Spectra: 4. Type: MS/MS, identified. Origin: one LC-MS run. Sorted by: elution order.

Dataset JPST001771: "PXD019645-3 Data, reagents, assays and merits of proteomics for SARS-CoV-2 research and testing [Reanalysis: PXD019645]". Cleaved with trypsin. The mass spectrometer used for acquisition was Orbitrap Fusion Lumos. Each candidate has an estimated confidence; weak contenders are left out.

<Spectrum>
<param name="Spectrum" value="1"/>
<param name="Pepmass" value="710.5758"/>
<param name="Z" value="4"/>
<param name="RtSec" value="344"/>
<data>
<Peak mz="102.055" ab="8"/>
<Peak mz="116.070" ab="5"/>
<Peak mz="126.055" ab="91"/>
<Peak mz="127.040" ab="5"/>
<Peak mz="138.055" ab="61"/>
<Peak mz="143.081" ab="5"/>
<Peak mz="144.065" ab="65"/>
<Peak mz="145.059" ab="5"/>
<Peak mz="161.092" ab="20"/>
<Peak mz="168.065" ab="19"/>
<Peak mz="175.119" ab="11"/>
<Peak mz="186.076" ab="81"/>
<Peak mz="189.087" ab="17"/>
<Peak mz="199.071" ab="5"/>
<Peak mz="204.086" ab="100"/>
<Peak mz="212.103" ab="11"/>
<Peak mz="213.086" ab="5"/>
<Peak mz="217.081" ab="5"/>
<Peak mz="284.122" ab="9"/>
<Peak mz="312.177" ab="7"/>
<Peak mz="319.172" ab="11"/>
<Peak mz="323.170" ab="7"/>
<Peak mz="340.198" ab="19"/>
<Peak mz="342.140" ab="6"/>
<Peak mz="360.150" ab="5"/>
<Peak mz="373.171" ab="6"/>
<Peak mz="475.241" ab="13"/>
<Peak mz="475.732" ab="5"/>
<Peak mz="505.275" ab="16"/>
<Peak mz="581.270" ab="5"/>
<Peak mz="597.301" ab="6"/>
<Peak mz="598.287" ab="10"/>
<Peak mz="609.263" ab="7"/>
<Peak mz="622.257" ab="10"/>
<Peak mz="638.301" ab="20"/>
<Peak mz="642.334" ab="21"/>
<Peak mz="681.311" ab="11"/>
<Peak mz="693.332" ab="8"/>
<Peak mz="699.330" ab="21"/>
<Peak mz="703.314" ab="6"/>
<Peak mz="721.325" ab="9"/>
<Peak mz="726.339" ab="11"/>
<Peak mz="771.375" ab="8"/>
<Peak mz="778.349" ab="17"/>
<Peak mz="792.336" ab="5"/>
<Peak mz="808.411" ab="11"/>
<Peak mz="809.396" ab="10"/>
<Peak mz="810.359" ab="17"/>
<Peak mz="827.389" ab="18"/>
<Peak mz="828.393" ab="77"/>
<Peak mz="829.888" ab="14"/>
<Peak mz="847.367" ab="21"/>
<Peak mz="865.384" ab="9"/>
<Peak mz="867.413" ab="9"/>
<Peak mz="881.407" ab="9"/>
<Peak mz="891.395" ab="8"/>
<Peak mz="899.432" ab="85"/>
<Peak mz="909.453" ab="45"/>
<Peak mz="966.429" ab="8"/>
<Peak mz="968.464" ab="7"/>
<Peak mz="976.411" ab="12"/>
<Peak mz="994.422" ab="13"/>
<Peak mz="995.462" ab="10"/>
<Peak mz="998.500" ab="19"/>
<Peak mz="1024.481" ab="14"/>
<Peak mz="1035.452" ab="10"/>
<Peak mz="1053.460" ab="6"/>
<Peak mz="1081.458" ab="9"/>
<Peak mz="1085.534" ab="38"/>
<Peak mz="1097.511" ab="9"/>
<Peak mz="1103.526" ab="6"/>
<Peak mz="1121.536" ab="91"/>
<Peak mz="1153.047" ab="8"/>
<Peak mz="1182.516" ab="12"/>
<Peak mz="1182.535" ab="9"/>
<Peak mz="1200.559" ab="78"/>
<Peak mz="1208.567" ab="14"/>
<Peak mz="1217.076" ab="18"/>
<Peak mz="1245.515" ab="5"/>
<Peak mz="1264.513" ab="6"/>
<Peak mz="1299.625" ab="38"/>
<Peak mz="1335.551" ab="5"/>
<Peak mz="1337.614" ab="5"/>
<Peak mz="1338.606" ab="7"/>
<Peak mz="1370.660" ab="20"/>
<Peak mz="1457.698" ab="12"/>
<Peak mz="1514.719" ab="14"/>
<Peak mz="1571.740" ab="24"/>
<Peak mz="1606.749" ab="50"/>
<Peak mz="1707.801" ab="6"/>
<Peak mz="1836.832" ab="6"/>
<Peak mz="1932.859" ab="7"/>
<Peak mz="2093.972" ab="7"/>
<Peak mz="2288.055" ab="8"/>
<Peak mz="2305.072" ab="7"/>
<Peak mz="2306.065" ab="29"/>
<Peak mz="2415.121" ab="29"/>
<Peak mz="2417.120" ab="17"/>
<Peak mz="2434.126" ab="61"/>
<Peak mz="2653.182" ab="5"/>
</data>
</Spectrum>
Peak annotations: 175.119: y1, 312.177: y2, 475.241: y3, 638.301: y4, 808.411: y6, 909.453: y7, 1024.481: y8, 1121.536: y9, 1208.567: y10, 1337.614: y11, 1606.749: y14, 1707.801: y15, 1836.832: y16, 2093.972: y18, 2305.072: y20, 1153.047: y20^2, 597.301: b6, 726.339: b7, 827.389: b8, 995.462: b10, 1103.526: y9-H2O, 2288.055: y20-NH3, 810.359: b8-NH3, 138.055: HexNAc fragment, 144.065: HexNAc fragment, 168.065: HexNAc-2H2O, 186.076: HexNAc-H2O, 204.086: HexNAc, 1217.076: Y0^2, 340.198: internal PNK, 598.287: internal PNKEE, 699.330: internal PNKEET, 102.055: imm(E), 1338.606: y11 iso1
Peptide: GAPNKEETPATESPDTGLYYHR plus O-linked sugar of composition HexNAc2 (+406.159 Da), site not determined, good

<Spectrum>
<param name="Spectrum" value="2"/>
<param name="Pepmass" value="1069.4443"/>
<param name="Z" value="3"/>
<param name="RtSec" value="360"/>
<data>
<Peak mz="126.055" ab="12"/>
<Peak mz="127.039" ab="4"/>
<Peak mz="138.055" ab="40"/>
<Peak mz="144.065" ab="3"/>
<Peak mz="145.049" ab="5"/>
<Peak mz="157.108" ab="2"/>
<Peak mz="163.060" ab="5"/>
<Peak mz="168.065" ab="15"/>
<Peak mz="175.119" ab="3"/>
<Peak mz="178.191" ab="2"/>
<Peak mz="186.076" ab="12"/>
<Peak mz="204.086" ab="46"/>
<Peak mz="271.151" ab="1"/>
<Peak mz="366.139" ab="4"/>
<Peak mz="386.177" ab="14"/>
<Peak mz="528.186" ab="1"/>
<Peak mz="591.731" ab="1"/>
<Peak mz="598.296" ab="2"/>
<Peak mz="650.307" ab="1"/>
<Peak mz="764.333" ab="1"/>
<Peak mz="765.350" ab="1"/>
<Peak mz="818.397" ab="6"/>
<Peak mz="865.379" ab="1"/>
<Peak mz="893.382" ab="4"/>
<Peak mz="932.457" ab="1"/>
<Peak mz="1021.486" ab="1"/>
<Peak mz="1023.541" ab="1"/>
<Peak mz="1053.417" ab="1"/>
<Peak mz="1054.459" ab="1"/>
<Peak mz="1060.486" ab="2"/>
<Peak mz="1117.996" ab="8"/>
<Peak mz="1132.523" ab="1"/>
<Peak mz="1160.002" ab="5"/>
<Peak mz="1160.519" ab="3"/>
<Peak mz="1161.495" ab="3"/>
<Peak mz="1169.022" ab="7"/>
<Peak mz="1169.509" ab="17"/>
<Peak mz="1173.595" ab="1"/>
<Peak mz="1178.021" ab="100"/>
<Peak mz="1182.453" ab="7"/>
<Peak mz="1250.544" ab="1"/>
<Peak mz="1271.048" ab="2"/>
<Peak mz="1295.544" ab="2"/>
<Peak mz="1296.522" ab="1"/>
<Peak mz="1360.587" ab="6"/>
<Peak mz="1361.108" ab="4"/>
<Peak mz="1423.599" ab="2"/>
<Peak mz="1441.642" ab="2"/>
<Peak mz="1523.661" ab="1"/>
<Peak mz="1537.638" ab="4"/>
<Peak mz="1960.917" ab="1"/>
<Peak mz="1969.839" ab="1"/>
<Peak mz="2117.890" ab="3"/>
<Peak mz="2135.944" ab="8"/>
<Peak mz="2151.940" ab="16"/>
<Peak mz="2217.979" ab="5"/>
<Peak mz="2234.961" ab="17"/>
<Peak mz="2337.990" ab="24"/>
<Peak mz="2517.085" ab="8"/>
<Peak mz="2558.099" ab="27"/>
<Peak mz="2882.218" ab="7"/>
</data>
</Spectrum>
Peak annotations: 175.119: y1, 271.151: b2, 386.177: b3, 764.333: b7, 893.382: b8, 1053.417: b9, 1182.453: b10, 591.731: b10^2, 1295.544: b11, 1423.599: b12, 1537.638: b13, 157.108: y1-H2O, 598.296: y6-NH3, 865.379: a8, 138.055: HexNAc fragment, 144.065: HexNAc fragment, 168.065: HexNAc-2H2O, 186.076: HexNAc-H2O, 204.086: HexNAc, 366.139: HexHexNAc, 528.186: Hex2HexNAc, 1178.021: Y1^2, 1360.587: Y3^2, 2151.940: Y0, 2558.099: Y2, 2882.218: Y4
Peptide: RNDAGSYEC(cam)EIQNPASAN(HexNAc2Hex4)R, good
Modified residues: carbamidomethylation on C9 and an N-glycan of composition HexNAc2Hex4 on N18 | Theoretical neutral mass: 3205.3100 Da | Precursor mass error: +0.3 ppm | Backbone bonds with an ion: 10 of 18

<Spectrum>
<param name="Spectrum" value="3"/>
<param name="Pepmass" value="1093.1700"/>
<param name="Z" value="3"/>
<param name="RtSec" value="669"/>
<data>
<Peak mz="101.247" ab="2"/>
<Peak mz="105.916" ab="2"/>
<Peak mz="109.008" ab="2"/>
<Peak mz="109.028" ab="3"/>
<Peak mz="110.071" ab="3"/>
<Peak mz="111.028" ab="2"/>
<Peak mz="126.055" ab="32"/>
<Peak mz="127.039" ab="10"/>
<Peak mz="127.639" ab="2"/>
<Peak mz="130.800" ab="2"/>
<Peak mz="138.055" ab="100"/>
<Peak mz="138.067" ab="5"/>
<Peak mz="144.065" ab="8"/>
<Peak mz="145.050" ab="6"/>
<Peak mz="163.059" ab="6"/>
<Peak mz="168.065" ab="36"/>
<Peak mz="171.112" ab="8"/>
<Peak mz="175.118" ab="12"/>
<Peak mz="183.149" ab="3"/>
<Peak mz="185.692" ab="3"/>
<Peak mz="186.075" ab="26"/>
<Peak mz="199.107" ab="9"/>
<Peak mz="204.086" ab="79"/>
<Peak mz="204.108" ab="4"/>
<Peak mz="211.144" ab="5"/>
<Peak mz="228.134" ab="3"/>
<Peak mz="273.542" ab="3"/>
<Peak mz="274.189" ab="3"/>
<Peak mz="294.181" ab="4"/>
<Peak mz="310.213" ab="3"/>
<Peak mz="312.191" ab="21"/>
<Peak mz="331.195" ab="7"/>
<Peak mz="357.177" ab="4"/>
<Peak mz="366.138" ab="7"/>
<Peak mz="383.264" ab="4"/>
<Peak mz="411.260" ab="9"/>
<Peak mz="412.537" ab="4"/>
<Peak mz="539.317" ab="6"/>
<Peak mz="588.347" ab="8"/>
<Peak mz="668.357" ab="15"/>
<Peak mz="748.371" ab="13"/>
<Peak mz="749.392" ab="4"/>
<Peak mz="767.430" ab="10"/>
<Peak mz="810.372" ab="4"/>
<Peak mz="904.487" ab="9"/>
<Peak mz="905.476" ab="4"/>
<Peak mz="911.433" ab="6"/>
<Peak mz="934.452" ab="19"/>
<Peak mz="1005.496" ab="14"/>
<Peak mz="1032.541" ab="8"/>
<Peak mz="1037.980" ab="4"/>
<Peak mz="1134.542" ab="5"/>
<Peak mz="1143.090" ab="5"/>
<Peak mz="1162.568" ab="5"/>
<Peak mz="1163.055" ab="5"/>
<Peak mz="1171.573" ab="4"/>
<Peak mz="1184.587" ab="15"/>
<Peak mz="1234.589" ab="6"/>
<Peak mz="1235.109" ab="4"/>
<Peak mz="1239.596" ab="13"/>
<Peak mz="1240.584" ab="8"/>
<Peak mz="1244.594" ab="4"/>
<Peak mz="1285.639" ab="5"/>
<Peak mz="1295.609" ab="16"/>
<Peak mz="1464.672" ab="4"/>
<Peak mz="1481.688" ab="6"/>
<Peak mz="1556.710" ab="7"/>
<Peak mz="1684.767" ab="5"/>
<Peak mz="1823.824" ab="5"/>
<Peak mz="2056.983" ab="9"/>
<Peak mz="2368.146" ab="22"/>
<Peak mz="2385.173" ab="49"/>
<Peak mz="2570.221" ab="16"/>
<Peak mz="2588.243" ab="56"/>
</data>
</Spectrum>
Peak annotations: 175.118: y1, 274.189: y2, 588.347: y5, 748.371: y6, 934.452: y7, 1005.496: y8, 1239.596: y10, 1481.688: y12, 199.107: b2, 312.191: b3, 411.260: b4, 539.317: b5, 668.357: b6, 767.430: b7, 904.487: b8, 1032.541: b9, 1464.672: y12-NH3, 2056.983: y17-NH3, 294.181: b3-H2O, 171.112: a2, 383.264: a4, 138.055: HexNAc fragment, 144.065: HexNAc fragment, 168.065: HexNAc-2H2O, 186.075: HexNAc-H2O, 204.086: HexNAc, 366.138: HexHexNAc, 2385.173: Y0, 2588.243: Y1, 183.149: internal PL-CO, 211.144: internal PL, 228.134: internal VQ, 310.213: internal PLV, 357.177: internal VQE, 110.071: imm(H)
Peptide: TPLVQEVHQN(HexNAc2Hex3)FSAWC(cam)SQVVR, good
Modified residues: an N-glycan of composition HexNAc2Hex3 on N10 and carbamidomethylation on C15 | Theoretical neutral mass: 3276.4868 Da | Precursor mass error: +0.4 ppm | Backbone bonds with an ion: 15 of 19

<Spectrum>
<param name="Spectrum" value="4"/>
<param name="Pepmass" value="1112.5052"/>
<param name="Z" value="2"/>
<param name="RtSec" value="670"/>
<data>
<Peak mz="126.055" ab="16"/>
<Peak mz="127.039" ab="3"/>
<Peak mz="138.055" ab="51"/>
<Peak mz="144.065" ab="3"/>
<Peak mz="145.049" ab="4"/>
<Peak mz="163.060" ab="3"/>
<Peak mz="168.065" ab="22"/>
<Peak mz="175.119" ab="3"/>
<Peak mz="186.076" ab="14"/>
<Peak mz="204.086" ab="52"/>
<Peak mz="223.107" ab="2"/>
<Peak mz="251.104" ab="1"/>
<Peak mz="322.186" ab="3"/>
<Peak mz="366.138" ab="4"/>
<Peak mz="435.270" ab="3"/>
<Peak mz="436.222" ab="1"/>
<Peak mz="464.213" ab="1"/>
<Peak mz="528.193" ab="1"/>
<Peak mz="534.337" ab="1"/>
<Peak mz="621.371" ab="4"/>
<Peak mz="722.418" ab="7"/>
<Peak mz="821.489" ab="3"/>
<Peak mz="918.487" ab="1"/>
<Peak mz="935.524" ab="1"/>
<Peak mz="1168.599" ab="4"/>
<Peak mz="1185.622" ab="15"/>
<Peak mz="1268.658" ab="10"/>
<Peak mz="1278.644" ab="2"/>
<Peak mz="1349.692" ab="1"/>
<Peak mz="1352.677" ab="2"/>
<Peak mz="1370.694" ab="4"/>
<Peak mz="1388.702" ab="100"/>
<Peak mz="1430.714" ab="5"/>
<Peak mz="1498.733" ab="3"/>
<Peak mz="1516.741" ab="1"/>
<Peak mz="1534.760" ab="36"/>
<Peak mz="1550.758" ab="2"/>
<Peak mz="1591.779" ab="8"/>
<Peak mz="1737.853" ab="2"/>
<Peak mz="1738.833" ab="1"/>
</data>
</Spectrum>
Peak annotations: 175.119: y1, 322.186: y2, 435.270: y3, 534.337: y4, 621.371: y5, 722.418: y6, 821.489: y7, 935.524: y8, 251.104: b2, 464.213: b4, 223.107: a2, 138.055: HexNAc fragment, 144.065: HexNAc fragment, 168.065: HexNAc-2H2O, 186.076: HexNAc-H2O, 204.086: HexNAc, 366.138: HexHexNAc, 528.193: Hex2HexNAc, 1185.622: Y0, 1388.702: Y1, 1534.760: Y1+Fuc, 1591.779: Y2, 1737.853: Y2+Fuc
Peptide: SYN(HexNAc2Hex3Fuc1)VTSVLFR, good
Modified residues: an N-glycan of composition HexNAc2Hex3Fuc1 on N3 | Theoretical neutral mass: 2222.9941 Da | Precursor mass error: +0.8 ppm | Backbone bonds with an ion: 8 of 9